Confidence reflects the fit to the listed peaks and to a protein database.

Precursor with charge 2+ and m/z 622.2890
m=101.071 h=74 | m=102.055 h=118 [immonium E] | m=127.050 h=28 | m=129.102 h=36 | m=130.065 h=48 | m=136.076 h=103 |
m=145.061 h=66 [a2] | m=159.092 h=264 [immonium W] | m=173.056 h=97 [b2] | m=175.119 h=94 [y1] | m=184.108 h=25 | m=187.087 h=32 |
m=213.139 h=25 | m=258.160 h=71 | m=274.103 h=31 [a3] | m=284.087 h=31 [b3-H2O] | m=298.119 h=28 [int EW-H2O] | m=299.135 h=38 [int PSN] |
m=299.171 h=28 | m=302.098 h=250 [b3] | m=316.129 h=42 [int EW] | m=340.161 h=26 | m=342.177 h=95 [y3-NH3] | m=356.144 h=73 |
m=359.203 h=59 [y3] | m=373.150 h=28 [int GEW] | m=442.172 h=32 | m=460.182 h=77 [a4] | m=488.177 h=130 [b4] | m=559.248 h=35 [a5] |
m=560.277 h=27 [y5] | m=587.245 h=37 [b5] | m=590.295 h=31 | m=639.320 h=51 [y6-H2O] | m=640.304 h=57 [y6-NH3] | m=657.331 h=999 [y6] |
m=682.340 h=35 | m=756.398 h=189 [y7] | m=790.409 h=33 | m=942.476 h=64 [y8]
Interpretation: N[Deamidated]GEWVPSNPSR [0.98]
PTMs: deamidation on N1 | Formula: C53H78N16O19 | Calculated monoisotopic mass: 1242.5629 Da | Precursor mass error: +0.4 ppm | Share of listed intensity explained: 81% | Bond coverage: 7 of 10 | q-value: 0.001 | Order taken from the database: N1-G2, S7-N8, P9-S10

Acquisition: The specimen is from Rattus norvegicus. The proteins underwent trypsin digestion.